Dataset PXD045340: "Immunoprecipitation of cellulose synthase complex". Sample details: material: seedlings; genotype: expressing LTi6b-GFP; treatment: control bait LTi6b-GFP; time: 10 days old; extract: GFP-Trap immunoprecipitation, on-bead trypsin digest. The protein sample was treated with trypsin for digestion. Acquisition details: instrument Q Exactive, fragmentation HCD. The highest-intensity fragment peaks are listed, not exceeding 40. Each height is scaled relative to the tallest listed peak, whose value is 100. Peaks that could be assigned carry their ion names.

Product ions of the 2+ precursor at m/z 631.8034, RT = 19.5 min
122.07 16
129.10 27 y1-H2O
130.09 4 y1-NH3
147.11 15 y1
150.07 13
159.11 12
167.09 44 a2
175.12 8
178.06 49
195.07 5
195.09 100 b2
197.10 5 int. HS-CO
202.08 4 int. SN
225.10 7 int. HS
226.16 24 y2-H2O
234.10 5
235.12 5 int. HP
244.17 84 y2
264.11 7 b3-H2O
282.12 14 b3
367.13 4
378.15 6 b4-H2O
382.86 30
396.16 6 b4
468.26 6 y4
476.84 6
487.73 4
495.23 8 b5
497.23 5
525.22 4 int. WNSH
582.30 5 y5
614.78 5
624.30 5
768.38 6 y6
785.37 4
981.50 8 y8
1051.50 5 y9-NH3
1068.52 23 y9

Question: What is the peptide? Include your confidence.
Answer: GHSNVWNSHPK (secure)

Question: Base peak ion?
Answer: m/z 195.09 is labelled b2, which refers to the first 2 residues (GH), charge 1+.

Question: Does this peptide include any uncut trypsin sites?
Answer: Zero missed sites.

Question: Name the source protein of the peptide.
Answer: Small ribosomal subunit protein uS14z/uS14y/uS14x (RPS29A, Q680P8), residues 2 to 12 (not unique: other genes encoding it, 6).